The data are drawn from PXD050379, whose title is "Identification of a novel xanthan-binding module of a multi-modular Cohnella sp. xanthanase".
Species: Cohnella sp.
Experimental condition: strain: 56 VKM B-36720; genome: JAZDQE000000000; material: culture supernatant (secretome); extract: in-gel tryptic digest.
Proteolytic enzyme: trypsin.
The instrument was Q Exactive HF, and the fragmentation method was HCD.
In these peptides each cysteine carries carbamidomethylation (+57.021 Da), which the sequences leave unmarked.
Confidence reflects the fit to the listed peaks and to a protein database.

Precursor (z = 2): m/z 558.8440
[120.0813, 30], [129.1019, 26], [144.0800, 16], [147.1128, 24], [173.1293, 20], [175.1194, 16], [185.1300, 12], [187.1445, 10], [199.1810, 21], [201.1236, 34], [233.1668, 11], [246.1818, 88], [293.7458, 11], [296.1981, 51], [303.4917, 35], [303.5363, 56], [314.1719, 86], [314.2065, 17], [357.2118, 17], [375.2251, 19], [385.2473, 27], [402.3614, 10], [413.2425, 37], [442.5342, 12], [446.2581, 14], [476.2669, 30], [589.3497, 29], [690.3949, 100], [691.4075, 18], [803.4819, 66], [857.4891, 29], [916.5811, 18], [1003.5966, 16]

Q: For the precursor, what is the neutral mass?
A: From (m/z − 1.00728) × 2 we get 1115.673 Da.

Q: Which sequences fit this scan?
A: ISIITLVAMR
Assignment confidence: 0.99
Lower-ranked matches: none

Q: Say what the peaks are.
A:
ion	m/z
a2	173.1293
y1	175.1194
b2	201.1236
b3-H2O	296.1981
b3	314.2065
TLVA internal	385.2473
y4	476.2669
y5	589.3497
y6	690.3949
y7	803.4819
y9	1003.5966

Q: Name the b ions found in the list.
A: b2 and b3.